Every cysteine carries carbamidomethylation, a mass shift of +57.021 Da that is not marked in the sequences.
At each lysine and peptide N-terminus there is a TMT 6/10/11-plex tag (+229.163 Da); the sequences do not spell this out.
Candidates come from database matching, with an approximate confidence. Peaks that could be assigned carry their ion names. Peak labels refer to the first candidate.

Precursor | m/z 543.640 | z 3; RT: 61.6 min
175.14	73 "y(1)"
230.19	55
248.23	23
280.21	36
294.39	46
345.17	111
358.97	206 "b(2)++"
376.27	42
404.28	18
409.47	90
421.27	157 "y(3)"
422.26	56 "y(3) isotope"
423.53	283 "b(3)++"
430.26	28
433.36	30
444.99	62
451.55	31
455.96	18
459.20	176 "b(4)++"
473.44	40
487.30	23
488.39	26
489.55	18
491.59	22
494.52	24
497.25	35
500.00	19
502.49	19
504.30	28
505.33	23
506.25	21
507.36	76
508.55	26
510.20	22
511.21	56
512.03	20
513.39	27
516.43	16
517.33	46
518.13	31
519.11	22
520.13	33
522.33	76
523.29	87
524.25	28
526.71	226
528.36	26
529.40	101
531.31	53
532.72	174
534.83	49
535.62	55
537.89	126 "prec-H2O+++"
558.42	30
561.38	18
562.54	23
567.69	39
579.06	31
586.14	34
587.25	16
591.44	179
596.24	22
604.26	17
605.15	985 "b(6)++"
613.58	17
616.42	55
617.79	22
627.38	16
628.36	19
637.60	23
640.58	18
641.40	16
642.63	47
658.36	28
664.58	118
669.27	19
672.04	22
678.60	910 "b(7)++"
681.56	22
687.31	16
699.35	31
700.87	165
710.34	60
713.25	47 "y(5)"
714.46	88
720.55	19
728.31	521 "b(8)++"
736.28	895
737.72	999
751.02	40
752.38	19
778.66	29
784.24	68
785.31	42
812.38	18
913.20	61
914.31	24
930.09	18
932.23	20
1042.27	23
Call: KEEAYEFVR
P(correct): 0.99
Mods: only the fixed ones; Intensity explained: 39%; Protein: N-alpha-acetyltransferase 16, NatA auxiliary subunit (NAA16, Q6N069); Neutral mass: 1627.898 Da; Residues whose order the peaks leave open: K1-E2, Y5-E6

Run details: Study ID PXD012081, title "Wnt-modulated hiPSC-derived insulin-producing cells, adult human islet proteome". Material from Homo sapiens was analysed. Experimental condition: run type: fraction series; material: hiPSC-derived pancreatic endocrine cells and adult pancreatic islets (mixed in TMT pool); extract: basic pH reversed-phase peptide fraction. enzyme=trypsin. The instrument in this experiment was Orbitrap Fusion; ions were fragmented by CID. MS2 resolution: low (0.5 m/z tolerance).